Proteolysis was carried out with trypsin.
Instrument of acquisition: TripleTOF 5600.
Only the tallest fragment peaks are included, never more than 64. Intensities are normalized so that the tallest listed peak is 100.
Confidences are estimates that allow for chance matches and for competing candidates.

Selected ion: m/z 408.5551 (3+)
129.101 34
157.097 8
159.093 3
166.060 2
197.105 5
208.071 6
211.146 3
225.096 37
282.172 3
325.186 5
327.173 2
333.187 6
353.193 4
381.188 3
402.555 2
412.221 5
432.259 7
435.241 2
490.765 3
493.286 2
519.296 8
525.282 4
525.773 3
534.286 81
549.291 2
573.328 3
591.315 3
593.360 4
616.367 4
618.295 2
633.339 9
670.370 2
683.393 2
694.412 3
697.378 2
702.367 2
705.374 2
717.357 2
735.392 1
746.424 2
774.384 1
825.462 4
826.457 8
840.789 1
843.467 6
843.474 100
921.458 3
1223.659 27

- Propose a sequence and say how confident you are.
  GVSHPLNSVWK (prob. 0.99)

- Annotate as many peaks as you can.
  129.101 -> a2 | 157.097 -> b2 | 159.093 -> imm(W) | 197.105 -> int. SH-CO | 211.146 -> int. PL | 225.096 -> int. SH | 325.186 -> int. PLN | 333.187 -> y2 | 353.193 -> b7^2 | 381.188 -> b4 | 402.555 -> precursor-H2O^3 | 412.221 -> int. PLNS | 432.259 -> y3 | 490.765 -> y8^2 | 519.296 -> y4 | 525.282 -> y9-H2O^2 | 525.773 -> y9-NH3^2 | 534.286 -> y9^2 | 591.315 -> b6 | 633.339 -> y5 | 705.374 -> b7 | 746.424 -> y6 | 774.384 -> b8-H2O | 825.462 -> y7-H2O | 826.457 -> y7-NH3 | 843.474 -> y7 | 1223.659 -> precursor

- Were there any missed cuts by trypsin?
  None.

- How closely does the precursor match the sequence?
  Calculated m/z 408.5559 implies an error of -1.9 ppm.

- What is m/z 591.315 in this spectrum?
  The signal at m/z 591.315 corresponds to b6, namely the first 6 residues (GVSHPL), charge 1+.

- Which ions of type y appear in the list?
  y2, y3, y4, y5, y6, y7, y8 and y9.